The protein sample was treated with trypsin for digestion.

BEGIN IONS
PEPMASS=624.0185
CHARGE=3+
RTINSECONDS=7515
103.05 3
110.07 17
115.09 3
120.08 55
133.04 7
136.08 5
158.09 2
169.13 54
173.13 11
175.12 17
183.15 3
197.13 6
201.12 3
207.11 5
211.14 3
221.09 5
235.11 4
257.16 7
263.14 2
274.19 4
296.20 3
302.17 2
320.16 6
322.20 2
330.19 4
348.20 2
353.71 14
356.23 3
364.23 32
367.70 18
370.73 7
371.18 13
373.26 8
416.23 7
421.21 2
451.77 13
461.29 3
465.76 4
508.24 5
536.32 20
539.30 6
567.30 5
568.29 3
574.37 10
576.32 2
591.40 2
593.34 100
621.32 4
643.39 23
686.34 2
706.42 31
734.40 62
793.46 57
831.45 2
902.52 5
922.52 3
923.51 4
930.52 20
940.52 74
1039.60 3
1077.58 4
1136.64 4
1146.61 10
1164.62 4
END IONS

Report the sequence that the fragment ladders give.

Neutral mass 1869.034 Da (precursor m/z 624.0185, 3+).

y ladder, read from the C-terminal end, beginning with water plus a proton (19.018):
y1 175.12: +156.10 = R
y2 274.19: +99.07 = V
y3 373.26: +99.07 = V
y4 536.32: +163.06 = Y
y5 593.34: +57.02 = G
y6 706.42: +113.08 = L/I
y7 793.46: +87.04 = S
y8 940.52: +147.06 = F
y9 1039.60: +99.08 = V
y10 1136.64: +97.04 = P
Going from the last y ion to the whole peptide (MH+): 733.40 = a gap, not read here

Beginning at a proton (1.007), read the b ions from the N-terminus:
b 364.23: +363.22 = a gap, not read here
b 461.29: +97.06 = P
b 574.37: +113.08 = L/I
b 734.40: +160.03 = C(+57.02)
b 831.45: +97.05 = P
b 930.52: +99.07 = V
b 1077.58: +147.06 = F
b 1164.62: +87.04 = S

Result: [363.22]PLC[+57.0215]PVFSLGYVVR, incomplete where a mass is shown. Read L as L or I.

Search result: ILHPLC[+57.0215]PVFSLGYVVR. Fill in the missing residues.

363.22 Da is ILH, whose residues add up to 363.227.
Its calculated mass is 1869.033 Da, and the precursor gives 1869.034.

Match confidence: confident
Identified fragments: 110.07 Imm-H, 120.08 Imm-F, 133.04 Imm-C(cam), 136.08 Imm-Y, 158.09 y1-NH3+, 169.13 int PV-CO, 173.13 int SL-CO, 175.12 y1+, 183.15 int PL-CO, 197.13 int PV, 201.12 int SL, 207.11 int FS-CO, 211.14 int PL, 221.09 int GY, 235.11 int FS, 257.16 y2-NH3+, 263.14 int YV, 274.19 y2+, 320.16 int GYV, 348.20 int LHP, 356.23 y3-NH3+, 364.23 b3+, 367.70 b6++, 371.18 int PLC[+57.0215], 373.26 y3+, 416.23 b7++, 421.21 int SLGY, 461.29 b4+, 465.76 b8++, 508.24 int HPLC[+57.0215], 536.32 y4+, 539.30 b9++, 574.37 b5+, 576.32 y5-NH3+, 593.34 y5+, 706.42 y6+, 734.40 b6+, 793.46 y7+, 831.45 b7+, 922.52 y8-H2O+, 930.52 b8+, 940.52 y8+, 1039.60 y9+, 1077.58 b9+, 1136.64 y10+, 1146.61 b10-H2O+, 1164.62 b10+